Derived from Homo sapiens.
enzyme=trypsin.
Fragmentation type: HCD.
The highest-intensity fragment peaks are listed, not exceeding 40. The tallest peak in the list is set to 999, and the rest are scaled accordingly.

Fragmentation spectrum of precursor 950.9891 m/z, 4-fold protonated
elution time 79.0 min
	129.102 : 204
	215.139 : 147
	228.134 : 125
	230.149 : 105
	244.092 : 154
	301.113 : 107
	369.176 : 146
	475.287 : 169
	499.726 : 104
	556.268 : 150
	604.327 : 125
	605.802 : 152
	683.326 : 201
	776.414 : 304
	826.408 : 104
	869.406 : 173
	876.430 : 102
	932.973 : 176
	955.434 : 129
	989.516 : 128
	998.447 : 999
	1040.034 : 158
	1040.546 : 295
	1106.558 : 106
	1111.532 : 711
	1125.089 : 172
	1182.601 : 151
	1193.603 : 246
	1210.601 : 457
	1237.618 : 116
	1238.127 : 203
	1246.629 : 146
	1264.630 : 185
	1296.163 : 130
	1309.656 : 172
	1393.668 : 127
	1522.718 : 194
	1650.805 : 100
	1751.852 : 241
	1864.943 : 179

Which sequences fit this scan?
[Carbamyl]-QLNHFWEIVVQDGITLITKEEASGSSVTAEEAKK - 99%

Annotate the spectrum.
475.287: y4; 604.327: y5; 776.414: y7; 1106.558: y11; 1193.603: y12; 1264.630: y13; 1393.668: y14; 1522.718: y15; 1650.805: y16; 1751.852: y17; 876.430: y17^2; 1864.943: y18; 932.973: y18^2; 989.516: y19^2; 1040.034: y20^2; 1125.089: y22^2; 1182.601: y23^2; 1246.629: y24^2; 1296.163: y25^2; 683.326: b5; 869.406: b6; 998.447: b7; 499.726: b7^2; 1111.532: b8; 556.268: b8^2; 1210.601: b9; 605.802: b9^2; 1309.656: b10; 129.102: y1-H2O; 1237.618: y24-H2O^2; 1238.127: y24-NH3^2; 215.139: internal IT; 228.134: internal LN; 230.149: internal TK; 244.092: internal QD; 301.113: internal QDG

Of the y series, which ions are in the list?
y4, y5, y7, y11, y12, y13, y14, y15, y16, y17, y18, y19, y20, y22, y23, y24 and y25.

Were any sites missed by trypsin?
2 missed: after K19 and K33.